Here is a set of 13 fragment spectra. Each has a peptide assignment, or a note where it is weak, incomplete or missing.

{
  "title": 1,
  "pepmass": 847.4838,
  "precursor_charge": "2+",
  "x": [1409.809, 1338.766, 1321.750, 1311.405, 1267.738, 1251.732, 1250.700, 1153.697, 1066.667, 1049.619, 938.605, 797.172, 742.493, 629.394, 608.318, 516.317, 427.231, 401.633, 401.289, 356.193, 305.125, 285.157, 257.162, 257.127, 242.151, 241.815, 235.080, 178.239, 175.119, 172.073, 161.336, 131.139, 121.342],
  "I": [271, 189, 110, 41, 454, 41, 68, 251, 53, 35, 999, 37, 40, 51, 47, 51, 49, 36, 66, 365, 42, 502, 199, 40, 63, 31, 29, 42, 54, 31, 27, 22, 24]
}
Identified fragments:
m/z 175.119: y(1)
m/z 401.289: y(3)
m/z 516.317: y(4)
m/z 629.394: y(5)
m/z 742.493: y(6)
m/z 938.605: y(8)
m/z 1066.667: y(9)
m/z 1153.697: y(10)
m/z 1267.738: y(11)
m/z 1338.766: y(12)
m/z 1409.809: y(13)
m/z 172.073: b(2)
m/z 285.157: b(3)
m/z 356.193: b(4)
m/z 427.231: b(5)
m/z 1250.700: y(11)-NH3
m/z 1321.750: y(12)-NH3
m/z 257.162: a(3)
m/z 242.151: int(GLA)
m/z 257.127: int(AAN)
Match: (carb)-AGLAANSQPVLLDLLR [probable]
Modified residues: carbamylation on the N-terminus
Mass error: +0.5 ppm
Cleavages seen: 12 of 15
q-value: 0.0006

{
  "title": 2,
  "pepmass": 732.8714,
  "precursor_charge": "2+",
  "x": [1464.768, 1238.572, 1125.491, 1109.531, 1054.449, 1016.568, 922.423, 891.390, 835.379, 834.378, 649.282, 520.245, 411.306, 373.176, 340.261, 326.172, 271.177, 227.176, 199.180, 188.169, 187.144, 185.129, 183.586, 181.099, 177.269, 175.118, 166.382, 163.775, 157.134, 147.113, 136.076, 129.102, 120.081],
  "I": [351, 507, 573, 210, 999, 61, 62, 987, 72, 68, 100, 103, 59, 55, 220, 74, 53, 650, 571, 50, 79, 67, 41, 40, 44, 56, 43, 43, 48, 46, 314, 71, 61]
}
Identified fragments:
m/z 147.113: y(1)
m/z 373.176: y(3)
m/z 520.245: y(4)
m/z 649.282: y(5)
m/z 834.378: y(7)
m/z 891.390: y(8)
m/z 1054.449: y(9)
m/z 1125.491: y(10)
m/z 1238.572: y(11)
m/z 227.176: b(2)
m/z 340.261: b(3)
m/z 129.102: y(1)-H2O
m/z 199.180: a(2)
m/z 157.134: int(LA-CO)
m/z 185.129: int(LA)
m/z 120.081: imm. F
m/z 136.076: imm. Y
m/z 835.379: y(7) isotope
Match: LLLAYGGQEFED(-h2o)K [possible]; or LLLAYGGQEFE(-h2o)DK [unlikely]
Species: Trichoplusia ni

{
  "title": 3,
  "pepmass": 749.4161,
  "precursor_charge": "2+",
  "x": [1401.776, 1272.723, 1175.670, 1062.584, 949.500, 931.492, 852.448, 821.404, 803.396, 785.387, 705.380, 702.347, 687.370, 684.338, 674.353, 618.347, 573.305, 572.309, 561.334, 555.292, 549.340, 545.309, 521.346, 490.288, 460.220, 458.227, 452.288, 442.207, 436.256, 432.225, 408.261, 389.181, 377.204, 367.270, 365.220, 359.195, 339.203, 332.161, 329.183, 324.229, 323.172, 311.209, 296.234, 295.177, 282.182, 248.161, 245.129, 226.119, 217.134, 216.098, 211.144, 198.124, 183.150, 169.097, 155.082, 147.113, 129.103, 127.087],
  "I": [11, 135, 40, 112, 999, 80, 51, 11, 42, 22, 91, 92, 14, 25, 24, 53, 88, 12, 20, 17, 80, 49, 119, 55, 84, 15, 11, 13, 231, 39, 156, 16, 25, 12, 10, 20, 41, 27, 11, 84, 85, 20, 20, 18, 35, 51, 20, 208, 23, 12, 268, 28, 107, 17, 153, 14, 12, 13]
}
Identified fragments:
m/z 147.113: y(1)
m/z 248.161: y(2)
m/z 377.204: y(3)
m/z 490.288: y(4)
m/z 618.347: y(6)
m/z 705.380: y(7)
m/z 852.448: y(8)
m/z 949.500: y(9)
m/z 1062.584: y(10)
m/z 1175.670: y(11)
m/z 1272.723: y(12)
m/z 155.082: b(2)
m/z 226.119: b(3)
m/z 323.172: b(4)
m/z 436.256: b(5)
m/z 549.340: b(6)
m/z 129.103: y(1)-H2O
m/z 359.195: y(3)-H2O
m/z 687.370: y(7)-H2O
m/z 931.492: y(9)-H2O
m/z 127.087: a(2)
m/z 198.124: a(3)
m/z 295.177: a(4)
m/z 408.261: a(5)
m/z 521.346: a(6)
m/z 169.097: int(AP)
m/z 183.150: int(PL-CO)
m/z 211.144: int(PL)
m/z 216.098: int(SGA)
m/z 217.134: int(PF-CO)
m/z 245.129: int(PF)
m/z 282.182: int(APL)
m/z 324.229: int(PLI)
m/z 329.183: int(SGAL)
m/z 332.161: int(PFS)
m/z 339.203: int(GAPL)
m/z 389.181: int(PFSG)
m/z 460.220: int(PFSGA)
m/z 573.305: int(PFSGAL)
Match: PGAPLIPFSGALETK [confident]
Modified residues: none
Mass error: -4.2 ppm
Cleavages seen: 12 of 14
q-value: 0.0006
Cleavage: one end was not made by the enzyme

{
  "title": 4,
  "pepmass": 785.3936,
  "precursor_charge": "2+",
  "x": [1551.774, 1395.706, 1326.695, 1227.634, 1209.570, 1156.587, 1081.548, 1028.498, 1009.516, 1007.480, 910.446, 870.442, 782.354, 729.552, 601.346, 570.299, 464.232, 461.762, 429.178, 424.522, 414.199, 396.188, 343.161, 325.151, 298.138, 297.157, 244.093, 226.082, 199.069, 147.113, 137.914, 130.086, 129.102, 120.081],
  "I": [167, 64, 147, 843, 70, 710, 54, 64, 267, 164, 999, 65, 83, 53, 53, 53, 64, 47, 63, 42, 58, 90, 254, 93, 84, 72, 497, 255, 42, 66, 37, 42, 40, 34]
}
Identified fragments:
m/z 147.113: y(1)
m/z 464.232: y(4)
m/z 910.446: y(8)
m/z 1009.516: y(9)
m/z 1156.587: y(10)
m/z 1227.634: y(11)
m/z 1326.695: y(12)
m/z 244.093: b(2)
m/z 343.161: b(3)
m/z 414.199: b(4)
m/z 1007.480: b(9)
m/z 129.102: y(1)-H2O
m/z 130.086: y(1)-NH3
m/z 226.082: b(2)-H2O
m/z 325.151: b(3)-H2O
m/z 396.188: b(4)-H2O
m/z 120.081: imm. F
Match: ENVAFVPIDVTSEK with a sodium ion in place of a proton (+21.982 Da) (unlocalised) [probable]
Species: Trichoplusia ni

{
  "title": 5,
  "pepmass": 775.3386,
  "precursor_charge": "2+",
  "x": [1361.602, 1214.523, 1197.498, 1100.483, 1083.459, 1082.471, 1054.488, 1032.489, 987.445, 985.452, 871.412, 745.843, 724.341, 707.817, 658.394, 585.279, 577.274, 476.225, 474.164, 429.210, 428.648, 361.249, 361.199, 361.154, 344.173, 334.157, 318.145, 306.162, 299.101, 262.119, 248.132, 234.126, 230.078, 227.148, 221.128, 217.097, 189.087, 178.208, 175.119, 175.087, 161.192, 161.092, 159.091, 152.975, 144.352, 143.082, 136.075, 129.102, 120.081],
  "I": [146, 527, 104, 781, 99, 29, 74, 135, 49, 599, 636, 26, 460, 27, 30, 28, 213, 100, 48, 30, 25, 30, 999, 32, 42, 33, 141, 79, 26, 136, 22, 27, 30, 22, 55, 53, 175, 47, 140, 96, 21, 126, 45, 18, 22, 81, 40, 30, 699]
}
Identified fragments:
m/z 175.119: y(1)
m/z 361.199: y(2)
m/z 476.225: y(3)
m/z 577.274: y(4)
m/z 724.341: y(5)
m/z 871.412: y(6)
m/z 985.452: y(7)
m/z 1100.483: y(8)
m/z 1214.523: y(9)
m/z 1361.602: y(10)
m/z 189.087: b(2)
m/z 344.173: y(2)-NH3
m/z 1082.471: y(8)-H2O
m/z 1083.459: y(8)-NH3
m/z 1197.498: y(9)-NH3
m/z 318.145: b(3)-H2O
m/z 161.092: a(2)
m/z 230.078: int(NN(deam))
m/z 234.126: int(FN-CO)
m/z 262.119: int(FN)
m/z 120.081: imm. F
m/z 159.091: imm. W
Match: STFNN(deam)NFFTDWR [confident]
Modified residues: deamidation on N5
Mass error: -0.5 ppm
Cleavages seen: 10 of 11
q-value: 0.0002
Species: Trichoplusia ni

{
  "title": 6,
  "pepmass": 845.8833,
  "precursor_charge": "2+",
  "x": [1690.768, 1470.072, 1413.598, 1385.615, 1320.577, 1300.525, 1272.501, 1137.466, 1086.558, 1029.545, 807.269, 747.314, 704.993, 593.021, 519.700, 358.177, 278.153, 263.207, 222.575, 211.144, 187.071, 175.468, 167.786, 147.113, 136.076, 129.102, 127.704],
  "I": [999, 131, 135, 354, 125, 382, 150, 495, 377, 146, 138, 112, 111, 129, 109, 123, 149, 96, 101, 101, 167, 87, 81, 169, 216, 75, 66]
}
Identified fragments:
m/z 147.113: y(1)
m/z 278.153: y(2)
m/z 1320.577: y(11)
m/z 187.071: b(2)
m/z 1137.466: b(11)
m/z 1300.525: b(12)
m/z 1413.598: b(13)
m/z 129.102: y(1)-H2O
m/z 1385.615: a(13)
m/z 1690.768: prec
m/z 136.076: imm. Y
Match: GELADTDDALNYLMK with a sodium ion in place of a proton (+21.982 Da); the site is not settled [possible]

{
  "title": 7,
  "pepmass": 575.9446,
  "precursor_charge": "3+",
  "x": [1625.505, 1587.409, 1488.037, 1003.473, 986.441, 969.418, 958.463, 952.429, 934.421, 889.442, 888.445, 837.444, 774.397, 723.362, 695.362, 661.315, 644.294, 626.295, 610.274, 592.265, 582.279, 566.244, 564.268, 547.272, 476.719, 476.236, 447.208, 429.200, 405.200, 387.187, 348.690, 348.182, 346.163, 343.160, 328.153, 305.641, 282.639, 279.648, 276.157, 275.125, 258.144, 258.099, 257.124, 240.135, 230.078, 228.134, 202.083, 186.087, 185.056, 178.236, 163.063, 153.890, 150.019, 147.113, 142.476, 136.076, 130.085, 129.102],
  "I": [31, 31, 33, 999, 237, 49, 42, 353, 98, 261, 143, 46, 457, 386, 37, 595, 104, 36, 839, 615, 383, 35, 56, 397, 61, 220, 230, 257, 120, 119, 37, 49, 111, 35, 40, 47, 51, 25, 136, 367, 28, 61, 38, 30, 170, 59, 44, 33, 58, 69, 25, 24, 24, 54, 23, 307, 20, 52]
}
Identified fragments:
m/z 147.113: y(1)
m/z 276.157: y(2)
m/z 405.200: y(3)
m/z 476.236: y(4)
m/z 547.272: y(5)
m/z 661.315: y(6)
m/z 774.397: y(7)
m/z 1003.473: y(9)
m/z 275.125: b(2)
m/z 346.163: b(3)
m/z 447.208: b(4)
m/z 610.274: b(5)
m/z 305.641: b(5)²⁺
m/z 723.362: b(6)
m/z 952.429: b(8)
m/z 476.719: b(8)²⁺
m/z 129.102: y(1)-H2O
m/z 130.085: y(1)-NH3
m/z 258.144: y(2)-H2O
m/z 387.187: y(3)-H2O
m/z 644.294: y(6)-NH3
m/z 986.441: y(9)-NH3
m/z 328.153: b(3)-H2O
m/z 429.200: b(4)-H2O
m/z 592.265: b(5)-H2O
m/z 934.421: b(8)-H2O
m/z 582.279: a(5)
m/z 695.362: a(6)
m/z 186.087: int(NA)
m/z 202.083: int(NN(deam)-CO)
m/z 228.134: int(IN)
m/z 230.078: int(NN(deam))
m/z 257.124: int(NAA)
m/z 343.160: int(INN(deam))
m/z 136.076: imm. Y
Match: HHATYINN(deam)LNAAEEK [likely]; or HHATYIN(deam)NLNAAEEK [unlikely]

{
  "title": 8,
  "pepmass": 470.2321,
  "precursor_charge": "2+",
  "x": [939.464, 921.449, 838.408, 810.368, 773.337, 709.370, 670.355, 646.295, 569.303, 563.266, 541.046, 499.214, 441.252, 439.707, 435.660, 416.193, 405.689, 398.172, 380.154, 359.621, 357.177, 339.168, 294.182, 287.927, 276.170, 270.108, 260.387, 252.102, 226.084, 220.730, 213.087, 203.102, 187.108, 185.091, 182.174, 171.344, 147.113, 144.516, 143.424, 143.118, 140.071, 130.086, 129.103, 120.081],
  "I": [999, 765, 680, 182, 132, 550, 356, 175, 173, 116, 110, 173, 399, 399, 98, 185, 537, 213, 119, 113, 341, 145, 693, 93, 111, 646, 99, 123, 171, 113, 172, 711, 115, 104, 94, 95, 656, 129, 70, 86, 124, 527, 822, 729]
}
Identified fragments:
m/z 147.113: y(1)
m/z 294.182: y(2)
m/z 441.252: y(3)
m/z 569.303: y(5)
m/z 670.355: y(6)
m/z 838.408: y(8)
m/z 213.087: b(2)
m/z 270.108: b(3)
m/z 499.214: b(6)
m/z 129.103: y(1)-H2O
m/z 130.086: y(1)-NH3
m/z 276.170: y(2)-H2O
m/z 709.370: y(7)-H2O
m/z 185.091: a(2)
m/z 120.081: imm. F
Match: TE(-h2o)GTGAFFK [possible]; or T(-h2o)EGTGAFFK [unlikely]; or TEGT(-h2o)GAFFK [unlikely]

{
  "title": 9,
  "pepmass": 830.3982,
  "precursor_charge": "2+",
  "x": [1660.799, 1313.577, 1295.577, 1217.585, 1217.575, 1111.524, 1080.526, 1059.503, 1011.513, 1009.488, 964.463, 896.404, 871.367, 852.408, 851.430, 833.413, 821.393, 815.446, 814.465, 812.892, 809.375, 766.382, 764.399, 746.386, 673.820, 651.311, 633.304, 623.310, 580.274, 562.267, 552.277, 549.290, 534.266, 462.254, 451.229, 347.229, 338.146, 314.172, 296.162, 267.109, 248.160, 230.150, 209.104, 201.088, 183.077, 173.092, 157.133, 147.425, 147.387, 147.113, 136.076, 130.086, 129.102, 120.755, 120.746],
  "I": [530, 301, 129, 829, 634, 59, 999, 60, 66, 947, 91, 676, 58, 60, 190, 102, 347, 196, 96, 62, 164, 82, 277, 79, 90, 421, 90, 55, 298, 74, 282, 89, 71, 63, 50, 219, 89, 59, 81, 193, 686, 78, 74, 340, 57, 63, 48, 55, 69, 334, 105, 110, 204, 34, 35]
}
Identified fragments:
m/z 147.113: y(1)
m/z 248.160: y(2)
m/z 347.229: y(3)
m/z 462.254: y(4)
m/z 549.290: y(5)
m/z 809.375: y(7)
m/z 896.404: y(8)
m/z 1009.488: y(9)
m/z 1080.526: y(10)
m/z 1217.585: y(11)
m/z 673.820: y(12)²⁺
m/z 201.088: b(2)
m/z 314.172: b(3)
m/z 580.274: b(5)
m/z 651.311: b(6)
m/z 764.399: b(7)
m/z 851.430: b(8)
m/z 1111.524: b(10)
m/z 1313.577: b(12)
m/z 129.102: y(1)-H2O
m/z 130.086: y(1)-NH3
m/z 230.150: y(2)-H2O
m/z 183.077: b(2)-H2O
m/z 296.162: b(3)-H2O
m/z 562.267: b(5)-H2O
m/z 633.304: b(6)-H2O
m/z 746.386: b(7)-H2O
m/z 833.413: b(8)-H2O
m/z 964.463: b(9)-H2O
m/z 173.092: a(2)
m/z 552.277: a(5)
m/z 821.393: prec-H2O²⁺
m/z 209.104: int(HA)
m/z 267.109: int(EH)
m/z 338.146: int(EHA)
m/z 451.229: int(ALEH)
Match: EALEHALSMESDVTK [confident]
Modified residues: none
Mass error: -0.2 ppm
Cleavages seen: 12 of 14
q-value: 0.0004
Species: Trichoplusia ni
Cleavage: one end was not made by the enzyme

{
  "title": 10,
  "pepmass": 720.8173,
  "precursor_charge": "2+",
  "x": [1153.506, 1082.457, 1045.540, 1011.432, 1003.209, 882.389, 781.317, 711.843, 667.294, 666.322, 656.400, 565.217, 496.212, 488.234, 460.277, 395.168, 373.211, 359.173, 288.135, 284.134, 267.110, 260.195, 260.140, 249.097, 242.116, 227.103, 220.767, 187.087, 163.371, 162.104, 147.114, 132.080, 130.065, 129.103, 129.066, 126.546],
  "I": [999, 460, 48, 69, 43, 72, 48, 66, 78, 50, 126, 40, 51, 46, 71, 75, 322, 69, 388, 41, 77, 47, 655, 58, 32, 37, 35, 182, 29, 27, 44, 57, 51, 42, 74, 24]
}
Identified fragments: -
Match: no reliable match

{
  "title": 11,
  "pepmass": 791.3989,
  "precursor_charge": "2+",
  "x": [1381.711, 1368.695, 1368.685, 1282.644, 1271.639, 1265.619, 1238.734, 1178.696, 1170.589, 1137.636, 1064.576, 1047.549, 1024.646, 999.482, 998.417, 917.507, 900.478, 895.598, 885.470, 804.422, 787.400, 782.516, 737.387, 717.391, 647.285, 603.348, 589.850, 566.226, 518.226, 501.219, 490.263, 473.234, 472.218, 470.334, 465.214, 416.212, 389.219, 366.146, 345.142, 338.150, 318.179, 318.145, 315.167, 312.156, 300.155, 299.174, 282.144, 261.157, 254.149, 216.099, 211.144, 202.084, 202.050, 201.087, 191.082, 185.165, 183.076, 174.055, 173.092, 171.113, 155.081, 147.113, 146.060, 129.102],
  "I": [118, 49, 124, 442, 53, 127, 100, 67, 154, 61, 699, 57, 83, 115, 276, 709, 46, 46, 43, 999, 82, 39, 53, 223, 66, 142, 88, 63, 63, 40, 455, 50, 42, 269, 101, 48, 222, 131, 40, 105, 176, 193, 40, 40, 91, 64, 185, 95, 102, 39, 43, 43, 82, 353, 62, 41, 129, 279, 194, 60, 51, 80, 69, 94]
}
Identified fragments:
m/z 147.113: y(1)
m/z 261.157: y(2)
m/z 318.179: y(3)
m/z 389.219: y(4)
m/z 490.263: y(5)
m/z 603.348: y(6)
m/z 717.391: y(7)
m/z 804.422: y(8)
m/z 917.507: y(9)
m/z 1064.576: y(10)
m/z 1282.644: y(11)
m/z 1381.711: y(12)
m/z 201.087: b(2)
m/z 300.155: b(3)
m/z 518.226: b(4)
m/z 129.102: y(1)-H2O
m/z 473.234: y(5)-NH3
m/z 787.400: y(8)-NH3
m/z 900.478: y(9)-NH3
m/z 1047.549: y(10)-NH3
m/z 1265.619: y(11)-NH3
m/z 183.076: b(2)-H2O
m/z 282.144: b(3)-H2O
m/z 647.285: b(5)-H2O
m/z 173.092: a(2)
m/z 171.113: int(AV)
m/z 202.084: int(SN)
m/z 315.167: int(LSN)
m/z 318.145: int(VW(diox))
m/z 338.150: int(W(diox)F-CO)
m/z 366.146: int(W(diox)F)
m/z 416.212: int(SNIT)
m/z 465.214: int(VW(diox)F)
Match: EAVW(diox)FLSNITAGNK [probable]
Modified residues: dioxidation on W4
Mass error: -0.1 ppm
Cleavages seen: 12 of 13
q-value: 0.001

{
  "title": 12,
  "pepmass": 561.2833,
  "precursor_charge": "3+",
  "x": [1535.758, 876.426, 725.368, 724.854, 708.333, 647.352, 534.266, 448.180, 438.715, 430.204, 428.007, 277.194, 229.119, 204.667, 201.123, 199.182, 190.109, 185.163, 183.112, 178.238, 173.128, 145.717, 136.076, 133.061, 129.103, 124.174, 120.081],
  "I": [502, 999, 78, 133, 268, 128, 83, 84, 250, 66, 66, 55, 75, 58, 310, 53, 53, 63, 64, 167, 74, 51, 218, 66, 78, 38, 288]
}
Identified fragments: -
Match: not identified

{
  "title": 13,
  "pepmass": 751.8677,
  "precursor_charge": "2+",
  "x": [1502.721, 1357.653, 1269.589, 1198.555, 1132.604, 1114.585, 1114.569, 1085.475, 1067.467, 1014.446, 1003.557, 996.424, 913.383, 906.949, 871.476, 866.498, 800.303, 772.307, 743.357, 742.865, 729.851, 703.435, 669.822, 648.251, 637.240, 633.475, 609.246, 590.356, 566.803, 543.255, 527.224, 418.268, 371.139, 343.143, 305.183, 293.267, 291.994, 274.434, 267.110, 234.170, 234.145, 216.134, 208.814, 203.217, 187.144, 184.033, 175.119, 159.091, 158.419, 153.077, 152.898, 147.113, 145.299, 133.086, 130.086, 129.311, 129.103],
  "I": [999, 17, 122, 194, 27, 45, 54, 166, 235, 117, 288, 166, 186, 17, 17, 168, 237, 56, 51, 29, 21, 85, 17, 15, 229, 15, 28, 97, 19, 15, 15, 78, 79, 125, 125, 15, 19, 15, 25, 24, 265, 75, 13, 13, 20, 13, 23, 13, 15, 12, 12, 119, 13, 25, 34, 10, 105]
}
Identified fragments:
m/z 147.113: y(1)
m/z 234.145: y(2)
m/z 305.183: y(3)
m/z 418.268: y(4)
m/z 590.356: y(6)
m/z 703.435: y(7)
m/z 866.498: y(8)
m/z 1003.557: y(9)
m/z 1132.604: y(10)
m/z 566.803: y(10)²⁺
m/z 371.139: b(4)
m/z 637.240: b(6)
m/z 800.303: b(7)
m/z 913.383: b(8)
m/z 1014.446: b(9)
m/z 1085.475: b(10)
m/z 1198.555: b(11)
m/z 1269.589: b(12)
m/z 129.103: y(1)-H2O
m/z 130.086: y(1)-NH3
m/z 216.134: y(2)-H2O
m/z 1114.585: y(10)-H2O
m/z 996.424: b(9)-H2O
m/z 1067.467: b(10)-H2O
m/z 343.143: a(4)
m/z 609.246: a(6)
m/z 772.307: a(7)
m/z 742.865: prec-H2O²⁺
m/z 743.357: prec-NH3²⁺
m/z 267.110: int(EH)
m/z 543.255: int(EHYL)
Match: C(pyrocam)AGVEHYLTALASK [likely]

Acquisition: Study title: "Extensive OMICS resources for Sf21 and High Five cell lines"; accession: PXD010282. Organisms in this study: Spodoptera frugiperda and Trichoplusia ni. Digestion enzyme: trypsin. The software merged each recognised isotope cluster into one peak at charge 1.